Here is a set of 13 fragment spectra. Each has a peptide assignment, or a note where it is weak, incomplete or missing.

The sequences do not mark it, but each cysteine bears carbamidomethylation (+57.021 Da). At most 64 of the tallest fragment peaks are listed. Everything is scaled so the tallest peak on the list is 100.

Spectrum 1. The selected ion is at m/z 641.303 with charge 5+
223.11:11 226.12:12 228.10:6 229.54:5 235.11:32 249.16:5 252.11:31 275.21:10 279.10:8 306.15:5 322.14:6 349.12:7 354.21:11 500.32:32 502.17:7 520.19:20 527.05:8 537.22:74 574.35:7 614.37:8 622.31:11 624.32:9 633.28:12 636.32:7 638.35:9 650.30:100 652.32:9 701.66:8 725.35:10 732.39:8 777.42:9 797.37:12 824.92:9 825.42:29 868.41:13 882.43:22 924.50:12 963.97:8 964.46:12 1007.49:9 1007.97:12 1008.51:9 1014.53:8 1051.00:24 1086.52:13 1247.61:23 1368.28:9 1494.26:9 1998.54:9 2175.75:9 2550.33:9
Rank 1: NHNGNIFAYASSYDWSKGHEFYNPQKK
Probability correct: 99%
Also possible: none
Ion assignments: 275.21 y2, 500.32 y4, 614.37 y5, 777.42 y6, 924.50 y7, 1247.61 y10, 624.32 y10^2+, 824.92 y13^2+, 882.43 y14^2+, 963.97 y15^2+, 1007.49 y16^2+, 1051.00 y17^2+, 1086.52 y18^2+, 252.11 b2, 537.22 b5, 650.30 b6, 797.37 b7, 868.41 b8, 349.12 b3-17, 520.19 b5-17, 633.28 b6-17, 622.31 a6, 226.12 PQ internal, 235.11 AY internal, 279.10 YD internal, 306.15 AYA internal, 322.14 YAS internal, 354.21 PQK internal

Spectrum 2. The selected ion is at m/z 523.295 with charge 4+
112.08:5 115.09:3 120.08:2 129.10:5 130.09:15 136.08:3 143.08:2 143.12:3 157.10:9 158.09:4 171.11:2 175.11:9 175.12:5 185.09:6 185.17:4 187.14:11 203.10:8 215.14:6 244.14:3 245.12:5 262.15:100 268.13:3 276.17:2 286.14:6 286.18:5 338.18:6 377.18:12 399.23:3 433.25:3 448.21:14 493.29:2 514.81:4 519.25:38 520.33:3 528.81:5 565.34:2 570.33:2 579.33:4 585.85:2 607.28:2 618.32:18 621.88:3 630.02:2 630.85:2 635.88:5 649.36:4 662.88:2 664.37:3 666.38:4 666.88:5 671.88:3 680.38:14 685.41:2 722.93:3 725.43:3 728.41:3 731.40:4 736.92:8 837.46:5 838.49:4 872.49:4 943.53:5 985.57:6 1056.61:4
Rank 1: TTTLAFKFRHGVIVAADSR
Probability correct: 99%
Also possible: none
Ion assignments: 175.12 y1, 262.15 y2, 377.18 y3, 448.21 y4, 519.25 y5, 618.32 y6, 731.40 y7, 664.37 y12^2+, 728.41 y13^2+, 837.46 y15^2+, 630.02 y17^3+, 203.10 b2, 630.85 b11^2+, 680.38 b12^2+, 736.92 b13^2+, 158.09 y1-17, 244.14 y2-18, 245.12 y2-17, 185.09 b2-18, 286.14 b3-18, 399.23 b4-18, 175.11 a2, 115.09 AA-28 internal, 129.10 GV-28 internal, 143.08 AA internal, 143.12 VA-28 internal, 157.10 GV internal, 171.11 VA internal, 187.14 TL-28 internal, 215.14 TL internal, 276.17 FK internal, 286.18 TLA internal, 433.25 TLAF internal, 120.08 immonium F

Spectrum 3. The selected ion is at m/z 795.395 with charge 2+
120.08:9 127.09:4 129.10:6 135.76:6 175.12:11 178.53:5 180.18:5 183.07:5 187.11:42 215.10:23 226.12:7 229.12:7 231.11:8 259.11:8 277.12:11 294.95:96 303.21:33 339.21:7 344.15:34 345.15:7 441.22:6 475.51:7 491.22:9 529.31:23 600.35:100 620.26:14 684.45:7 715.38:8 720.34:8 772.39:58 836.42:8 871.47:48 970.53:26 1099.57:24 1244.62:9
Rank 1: DVEFEVVGDAPEKVG
Probability correct: 90%
Also possible: none
Ion assignments: 600.35 y6, 715.38 y7, 772.39 y8, 871.47 y9, 970.53 y10, 1099.57 y11, 215.10 b2, 344.15 b3, 491.22 b4, 620.26 b5, 187.11 a2, 120.08 immonium F

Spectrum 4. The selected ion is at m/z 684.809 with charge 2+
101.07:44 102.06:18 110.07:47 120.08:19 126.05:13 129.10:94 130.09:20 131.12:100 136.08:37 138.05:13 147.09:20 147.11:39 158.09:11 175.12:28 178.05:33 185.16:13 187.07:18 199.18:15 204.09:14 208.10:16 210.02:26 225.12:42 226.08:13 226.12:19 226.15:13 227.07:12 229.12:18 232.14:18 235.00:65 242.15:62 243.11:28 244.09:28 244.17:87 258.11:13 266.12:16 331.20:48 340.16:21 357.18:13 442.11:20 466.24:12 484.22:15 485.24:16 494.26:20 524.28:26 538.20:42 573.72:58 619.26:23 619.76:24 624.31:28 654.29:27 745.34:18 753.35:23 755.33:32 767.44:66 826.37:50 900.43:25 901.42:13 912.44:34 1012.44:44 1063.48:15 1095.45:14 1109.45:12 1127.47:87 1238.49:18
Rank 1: IQDGEATCYSPK
Probability correct: 99%
Also possible: none
Ion assignments: 147.11 y1, 244.17 y2, 331.20 y3, 494.26 y4, 654.29 y5, 755.33 y6, 826.37 y7, 1012.44 y9, 1127.47 y10, 242.15 b2, 357.18 b3, 129.10 y1-18, 130.09 y1-17, 226.15 y2-18, 1109.45 y10-18, 1238.49 y11-17, 619.26 y11-18^2+, 619.76 y11-17^2+, 225.12 b2-17, 258.11 GEA internal, 101.07 immonium Q, 102.06 immonium E, 136.08 immonium Y
Probable second peptide in the scan: RKEESDKNYFEGTGYAR, 3+, precursor 683.99. Ions: 175.12 y1, 466.24 y4, 624.31 y6, 745.34 b6, 753.35 y7, 900.43 y8, 1063.48 y9

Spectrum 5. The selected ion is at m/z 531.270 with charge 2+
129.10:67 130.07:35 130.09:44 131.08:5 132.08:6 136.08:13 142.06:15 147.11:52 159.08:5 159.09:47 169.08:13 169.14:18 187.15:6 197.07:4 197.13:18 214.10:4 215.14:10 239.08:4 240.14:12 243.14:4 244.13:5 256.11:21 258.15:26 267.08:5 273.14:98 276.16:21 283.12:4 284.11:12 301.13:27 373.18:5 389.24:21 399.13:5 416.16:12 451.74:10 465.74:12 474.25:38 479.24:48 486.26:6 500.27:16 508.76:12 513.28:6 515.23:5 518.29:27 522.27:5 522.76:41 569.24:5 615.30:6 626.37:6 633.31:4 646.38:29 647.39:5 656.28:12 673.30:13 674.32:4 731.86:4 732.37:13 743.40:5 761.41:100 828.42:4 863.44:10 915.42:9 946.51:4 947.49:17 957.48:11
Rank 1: NWDKEIEK
Probability correct: 99%
Also possible: none
Ion assignments: 147.11 y1, 276.16 y2, 389.24 y3, 518.29 y4, 646.38 y5, 761.41 y6, 947.49 y7, 474.25 y7^2+, 301.13 b2, 416.16 b3, 673.30 b5, 915.42 b7, 129.10 y1-18, 130.09 y1-17, 258.15 y2-18, 500.27 y4-18, 743.40 y6-18, 465.74 y7-17^2+, 283.12 b2-18, 284.11 b2-17, 399.13 b3-17, 656.28 b5-17, 273.14 a2, 522.27 prec-18^2+, 522.76 prec-17^2+, 215.14 EI-28 internal, 243.14 EI internal, 244.13 DK internal, 373.18 DKE internal, 159.09 immonium W

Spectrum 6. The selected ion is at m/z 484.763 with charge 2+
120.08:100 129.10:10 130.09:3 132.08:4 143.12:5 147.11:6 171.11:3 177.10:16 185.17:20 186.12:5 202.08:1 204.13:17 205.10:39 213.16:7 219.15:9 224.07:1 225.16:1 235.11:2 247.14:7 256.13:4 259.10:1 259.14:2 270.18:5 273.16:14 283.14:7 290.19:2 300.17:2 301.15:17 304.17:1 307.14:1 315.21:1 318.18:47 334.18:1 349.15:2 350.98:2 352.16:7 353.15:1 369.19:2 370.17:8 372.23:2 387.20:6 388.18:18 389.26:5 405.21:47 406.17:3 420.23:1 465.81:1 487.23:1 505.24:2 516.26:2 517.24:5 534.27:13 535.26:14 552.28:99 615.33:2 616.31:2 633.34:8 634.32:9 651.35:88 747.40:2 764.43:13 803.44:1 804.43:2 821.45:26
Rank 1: FGIVFSNGK
Probability correct: 99%
Also possible: none
Ion assignments: 147.11 y1, 204.13 y2, 405.21 y4, 552.28 y5, 764.43 y7, 821.45 y8, 205.10 b2, 318.18 b3, 651.35 b6, 129.10 y1-18, 130.09 y1-17, 186.12 y2-18, 301.15 y3-17, 387.20 y4-18, 388.18 y4-17, 534.27 y5-18, 535.26 y5-17, 634.32 y6-17, 747.40 y7-17, 803.44 y8-18, 804.43 y8-17, 300.17 b3-18, 633.34 b6-18, 177.10 a2, 290.19 a3, 143.12 GI-28 internal, 171.11 GI internal, 185.17 IV-28 internal, 202.08 SN internal, 213.16 IV internal, 219.15 VF-28 internal, 235.11 FS internal, 247.14 VF internal, 259.10 SNG internal, 270.18 GIV internal, 334.18 VFS internal, 349.15 FSN internal, 406.17 FSNG internal, 120.08 immonium F

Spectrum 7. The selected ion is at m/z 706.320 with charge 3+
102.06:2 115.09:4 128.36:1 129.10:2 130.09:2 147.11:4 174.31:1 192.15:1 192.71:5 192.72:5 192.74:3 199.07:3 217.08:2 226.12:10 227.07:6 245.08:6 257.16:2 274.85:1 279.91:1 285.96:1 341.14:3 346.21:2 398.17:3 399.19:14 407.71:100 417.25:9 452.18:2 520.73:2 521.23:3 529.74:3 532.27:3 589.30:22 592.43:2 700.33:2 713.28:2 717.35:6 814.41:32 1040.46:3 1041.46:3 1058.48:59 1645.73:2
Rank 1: (carb)-CCLVPSSLVEDPQGDAAQK
Probability correct: 90%
Also possible: none
Ion assignments: 147.11 y1, 346.21 y3, 417.25 y4, 532.27 y5, 589.30 y6, 717.35 y7, 814.41 y8, 407.71 y8^2+, 1058.48 y10, 529.74 y10^2+, 129.10 y1-18, 130.09 y1-17, 257.16 y2-18, 399.19 y8-17^2+, 1040.46 y10-18, 521.23 y10-17^2+, 217.08 ED-28 internal, 226.12 PQ internal, 227.07 ED-18 internal, 245.08 ED internal, 341.14 DPQ internal, 398.17 DPQG internal, 102.06 immonium E, 1041.46 y10-18 isotope

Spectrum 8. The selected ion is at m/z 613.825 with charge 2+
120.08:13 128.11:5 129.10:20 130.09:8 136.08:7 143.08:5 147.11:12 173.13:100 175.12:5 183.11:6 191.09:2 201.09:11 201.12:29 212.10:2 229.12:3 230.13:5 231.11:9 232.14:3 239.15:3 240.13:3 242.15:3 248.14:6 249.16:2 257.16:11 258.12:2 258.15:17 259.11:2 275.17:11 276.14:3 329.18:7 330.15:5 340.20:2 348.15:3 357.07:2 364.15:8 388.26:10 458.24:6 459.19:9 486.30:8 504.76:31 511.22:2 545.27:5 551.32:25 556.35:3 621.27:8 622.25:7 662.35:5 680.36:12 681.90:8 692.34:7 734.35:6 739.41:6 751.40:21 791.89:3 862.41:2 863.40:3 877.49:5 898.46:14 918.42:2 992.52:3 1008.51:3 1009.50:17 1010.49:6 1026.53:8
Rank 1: TVQFAEYIQK
Probability correct: 99%
Also possible: none
Ion assignments: 147.11 y1, 275.17 y2, 388.26 y3, 551.32 y4, 680.36 y5, 751.40 y6, 898.46 y7, 1026.53 y8, 201.12 b2, 329.18 b3, 129.10 y1-18, 130.09 y1-17, 257.16 y2-18, 258.15 y2-17, 662.35 y5-18, 1008.51 y8-18, 1009.50 y8-17, 504.76 y8-18^2+, 183.11 b2-18, 458.24 b4-18, 173.13 a2, 201.09 AE internal, 242.15 IQ internal, 248.14 QF-28 internal, 276.14 QF internal, 330.15 FAE-18 internal, 348.15 FAE internal, 364.15 AEY internal, 120.08 immonium F, 136.08 immonium Y

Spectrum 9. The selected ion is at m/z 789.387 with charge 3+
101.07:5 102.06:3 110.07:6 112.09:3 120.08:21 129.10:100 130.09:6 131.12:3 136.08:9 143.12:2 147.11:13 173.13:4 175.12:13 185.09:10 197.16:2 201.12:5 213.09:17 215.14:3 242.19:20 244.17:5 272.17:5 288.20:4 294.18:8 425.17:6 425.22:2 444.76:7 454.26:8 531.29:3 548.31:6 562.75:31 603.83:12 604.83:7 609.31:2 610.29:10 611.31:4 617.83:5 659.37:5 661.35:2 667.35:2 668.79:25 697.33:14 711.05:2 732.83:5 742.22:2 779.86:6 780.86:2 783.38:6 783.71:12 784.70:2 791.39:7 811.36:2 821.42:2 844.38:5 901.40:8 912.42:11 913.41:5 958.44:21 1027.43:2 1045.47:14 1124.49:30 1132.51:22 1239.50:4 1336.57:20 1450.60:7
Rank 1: RISSSKGSLGGGFSSGGFSGGSFSR
Probability correct: 90%
Also possible: none
Ion assignments: 175.12 y1, 610.29 y6, 697.33 y7, 901.40 y9, 958.44 y10, 1045.47 y11, 1132.51 y12, 1336.57 y14, 668.79 y14^2+, 531.29 b5, 659.37 b6, 617.83 b13^2+, 661.35 b14^2+, 609.31 b13-17^2+, 783.38 prec-18^3+, 783.71 prec-17^3+, 112.09 immonium R-17, 120.08 immonium F

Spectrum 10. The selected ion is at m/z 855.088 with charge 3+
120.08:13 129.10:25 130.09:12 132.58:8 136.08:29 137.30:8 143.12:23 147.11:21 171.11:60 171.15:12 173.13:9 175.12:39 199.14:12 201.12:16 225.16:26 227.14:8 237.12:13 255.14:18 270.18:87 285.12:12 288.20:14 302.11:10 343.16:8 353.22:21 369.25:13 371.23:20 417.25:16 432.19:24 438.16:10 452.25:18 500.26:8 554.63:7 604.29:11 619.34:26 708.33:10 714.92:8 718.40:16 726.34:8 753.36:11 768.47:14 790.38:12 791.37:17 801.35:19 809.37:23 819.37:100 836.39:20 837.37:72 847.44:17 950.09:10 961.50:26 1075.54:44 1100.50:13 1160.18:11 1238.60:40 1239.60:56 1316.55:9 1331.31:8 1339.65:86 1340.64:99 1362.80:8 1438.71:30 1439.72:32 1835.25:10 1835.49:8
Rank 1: (carb)-N(deam)CPRGARVAVVTYNNEVTTEIR
Probability correct: 55%
Also possible: (carb)-NCPRGARVAVVTYNNEVTTEIR picked at isotope +1 - 30%
Either deamidation, or the instrument picked a heavier isotope.
Ion assignments for the first candidate: 175.12 y1, 288.20 y2, 417.25 y3, 619.34 y5, 718.40 y6, 961.50 y8, 1075.54 y9, 1238.60 y10, 1339.65 y11, 1438.71 y12, 270.18 VAV internal, 343.16 NEV internal, 369.25 VAVV internal, 371.23 AVVT internal, 136.08 immonium Y, 1239.60 y10 isotope, 1340.64 y11 isotope, 1439.72 y12 isotope

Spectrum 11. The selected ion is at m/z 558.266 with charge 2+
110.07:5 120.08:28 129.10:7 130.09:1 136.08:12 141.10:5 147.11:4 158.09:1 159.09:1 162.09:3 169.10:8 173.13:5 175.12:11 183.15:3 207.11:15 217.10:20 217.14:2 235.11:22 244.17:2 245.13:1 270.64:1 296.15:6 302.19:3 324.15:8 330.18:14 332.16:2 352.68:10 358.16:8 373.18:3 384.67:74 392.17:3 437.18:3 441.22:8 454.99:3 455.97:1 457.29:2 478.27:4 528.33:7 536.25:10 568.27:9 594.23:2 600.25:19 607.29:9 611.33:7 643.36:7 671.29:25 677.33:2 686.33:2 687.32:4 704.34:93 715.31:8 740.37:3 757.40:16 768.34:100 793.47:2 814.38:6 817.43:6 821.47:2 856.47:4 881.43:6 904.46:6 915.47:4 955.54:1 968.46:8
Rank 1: FSLPAYM(ox)DR
Probability correct: 99%
Also possible: none
Ion assignments: 175.12 y1, 437.18 y3, 600.25 y4, 671.29 y5, 768.34 y6, 384.67 y6^2+, 881.43 y7, 441.22 y7^2+, 968.46 y8, 235.11 b2, 158.09 y1-17, 373.18 y3-64, 536.25 y4-64, 607.29 y5-64, 704.34 y6-64, 352.68 y6-64^2+, 817.43 y7-64, 904.46 y8-64, 217.10 b2-18, 330.18 b3-18, 207.11 a2, 141.10 PA-28 internal, 169.10 PA internal, 332.16 PAY internal, 594.23 PAYM(ox)D internal, 120.08 immonium F, 136.08 immonium Y

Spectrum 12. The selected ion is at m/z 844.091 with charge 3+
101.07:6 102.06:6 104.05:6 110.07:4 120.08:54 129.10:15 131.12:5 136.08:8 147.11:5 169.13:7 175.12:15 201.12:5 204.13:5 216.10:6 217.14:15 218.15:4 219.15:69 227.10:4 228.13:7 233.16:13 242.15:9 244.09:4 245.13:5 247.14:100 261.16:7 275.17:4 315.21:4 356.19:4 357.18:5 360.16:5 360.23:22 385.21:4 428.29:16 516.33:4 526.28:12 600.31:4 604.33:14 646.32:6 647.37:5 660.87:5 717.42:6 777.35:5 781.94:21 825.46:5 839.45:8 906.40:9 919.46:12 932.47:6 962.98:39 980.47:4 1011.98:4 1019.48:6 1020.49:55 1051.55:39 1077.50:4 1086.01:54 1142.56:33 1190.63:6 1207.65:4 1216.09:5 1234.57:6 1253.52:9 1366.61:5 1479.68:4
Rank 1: VQQMIGQIDGLISQLEMDQQAGK
Probability correct: 90%
Also possible: VFIMDSCDELIPEYLNFIRGV - 10%
The evidence is split between these peptides.
Ion assignments for the first candidate: 147.11 y1, 204.13 y2, 275.17 y3, 646.32 y6, 777.35 y7, 906.40 y8, 1019.48 y9, 1234.57 y11, 1216.09 y22^2+, 228.13 b2, 356.19 b3, 600.31 b5, 129.10 y1-18, 101.07 immonium Q, 102.06 immonium E, 104.05 immonium M

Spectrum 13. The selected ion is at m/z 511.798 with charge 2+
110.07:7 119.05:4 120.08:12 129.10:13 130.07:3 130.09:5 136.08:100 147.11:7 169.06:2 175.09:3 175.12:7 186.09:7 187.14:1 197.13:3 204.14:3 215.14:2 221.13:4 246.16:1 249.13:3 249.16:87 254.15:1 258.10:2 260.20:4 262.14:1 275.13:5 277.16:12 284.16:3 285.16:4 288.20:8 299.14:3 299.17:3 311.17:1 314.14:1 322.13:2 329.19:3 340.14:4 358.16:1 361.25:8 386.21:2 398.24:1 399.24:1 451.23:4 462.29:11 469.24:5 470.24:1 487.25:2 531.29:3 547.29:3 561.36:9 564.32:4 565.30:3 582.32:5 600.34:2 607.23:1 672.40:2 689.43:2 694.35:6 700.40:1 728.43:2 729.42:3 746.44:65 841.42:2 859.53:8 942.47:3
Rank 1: YLGQVTTIK
Probability correct: 99%
Also possible: none
Ion assignments: 147.11 y1, 260.20 y2, 361.25 y3, 462.29 y4, 561.36 y5, 689.43 y6, 746.44 y7, 859.53 y8, 277.16 b2, 129.10 y1-18, 130.09 y1-17, 672.40 y6-17, 728.43 y7-18, 729.42 y7-17, 249.16 a2, 186.09 GQ internal, 187.14 TI-28 internal, 197.13 TI-18 internal, 215.14 TI internal, 285.16 GQV internal, 299.17 LGQ internal, 386.21 GQVT internal, 398.24 LGQV internal, 136.08 immonium Y

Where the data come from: Biological source: Homo sapiens. The experiment used HCD for fragmentation.